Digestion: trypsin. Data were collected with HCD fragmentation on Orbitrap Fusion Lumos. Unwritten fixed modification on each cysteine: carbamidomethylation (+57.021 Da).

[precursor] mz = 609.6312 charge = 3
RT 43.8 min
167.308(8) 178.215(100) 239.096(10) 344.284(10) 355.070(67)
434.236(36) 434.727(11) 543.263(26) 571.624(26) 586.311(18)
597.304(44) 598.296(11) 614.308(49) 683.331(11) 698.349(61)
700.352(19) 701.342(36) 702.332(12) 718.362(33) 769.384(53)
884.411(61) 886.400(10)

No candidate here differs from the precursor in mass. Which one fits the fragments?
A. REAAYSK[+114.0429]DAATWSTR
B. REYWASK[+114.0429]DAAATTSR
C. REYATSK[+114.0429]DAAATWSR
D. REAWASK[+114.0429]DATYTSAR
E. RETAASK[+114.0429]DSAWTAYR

D, sequence REAWASK[+114.0429]DATYTSAR. Matched b and y ion counts: 0 for A, 0 for B, 0 for C, 8 for D and 0 for E.

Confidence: 0.99
What each peak is:
ion	m/z
y4	434.236
b4	543.263
a5	586.311
y5	597.304
y10-H2O++	598.296
b5	614.308
b6-H2O	683.331
y6	698.349
b6	701.342
y7	769.384
y8	884.411